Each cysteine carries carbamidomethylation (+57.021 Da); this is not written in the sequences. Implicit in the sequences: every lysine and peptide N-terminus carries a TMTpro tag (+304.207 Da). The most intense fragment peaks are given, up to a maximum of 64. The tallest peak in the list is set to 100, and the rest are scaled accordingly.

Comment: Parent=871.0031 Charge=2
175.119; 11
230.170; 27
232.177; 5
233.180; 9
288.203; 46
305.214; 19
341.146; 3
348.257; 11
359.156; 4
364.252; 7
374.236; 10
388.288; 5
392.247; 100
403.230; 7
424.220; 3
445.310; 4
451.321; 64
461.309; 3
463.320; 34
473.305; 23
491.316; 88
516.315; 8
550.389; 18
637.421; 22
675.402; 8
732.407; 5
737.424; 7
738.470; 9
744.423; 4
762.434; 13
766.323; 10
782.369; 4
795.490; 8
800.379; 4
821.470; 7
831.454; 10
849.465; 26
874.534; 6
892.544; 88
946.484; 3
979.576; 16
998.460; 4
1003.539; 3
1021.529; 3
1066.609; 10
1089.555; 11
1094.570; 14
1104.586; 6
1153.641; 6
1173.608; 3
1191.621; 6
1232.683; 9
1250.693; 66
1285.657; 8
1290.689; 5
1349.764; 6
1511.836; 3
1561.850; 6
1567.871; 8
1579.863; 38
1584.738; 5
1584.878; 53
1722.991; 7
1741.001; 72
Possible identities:
- SVPSSSPGTSVK [99%]
Modifications: only the fixed ones | Formula: C63[13C]14H131N15[15N]4O25 | Monoisotopic mass: 1739.9915 Da | Intensity explained: 69% | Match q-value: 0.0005 | Species: Homo sapiens | Neutral mass: 1739.992 Da | Peptide ends: one end was not made by the enzyme | Stretches of unproven order: none
Peak identities: 305.214 [intact tag]; 359.156 [internal PSSS]; 364.252 [a1]; 392.247 [b1]; 451.321 [y1]; 463.320 [a2]; 473.305 [b2-H2O]; 491.316 [b2]; 550.389 [y2]; 637.421 [y3]; 675.402 [b4]; 738.470 [y4]; 744.423 [b5-H2O]; 762.434 [b5]; 795.490 [y5]; 821.470 [a6]; 831.454 [b6-H2O]; 849.465 [b6]; 874.534 [y6-H2O]; 892.544 [y6]; 979.576 [y7]; 1003.539 [b8]; 1066.609 [y8]; 1104.586 [b9]; 1153.641 [y9]; 1173.608 [b10-H2O]; 1191.621 [b10]; 1232.683 [y10-H2O]; 1250.693 [y10]; 1290.689 [b11]; 1349.764 [y11]; 1741.001 [prec]

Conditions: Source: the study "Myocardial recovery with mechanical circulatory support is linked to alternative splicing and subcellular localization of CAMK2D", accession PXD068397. The sample was taken from Homo sapiens. The protease here was trypsin. These spectra were measured on Q Exactive HF-X. Fragments with a clear isotope pattern were recalculated as singly charged ions.